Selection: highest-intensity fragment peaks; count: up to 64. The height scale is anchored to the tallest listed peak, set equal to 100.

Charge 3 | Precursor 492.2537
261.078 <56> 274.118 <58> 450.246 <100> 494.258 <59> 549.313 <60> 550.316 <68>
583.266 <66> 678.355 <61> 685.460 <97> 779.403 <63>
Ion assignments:
mz,ion
450.246,y3
549.313,y4
678.355,y5
779.403,y6
583.266,b5
Hits:
  AM[+15.9949]HNLLTEVFQR (medium)
  SMHNLLTEVFQR (very low)
The evidence is split between these peptides.
Neutral mass: 1473.739 Da

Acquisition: Sample conditions: material: biological traces on historical clothing; extract: SDS-PAGE single band, trypsin digest. The proteins were cleaved with trypsin. Mass spectrometer used: Orbitrap Astral.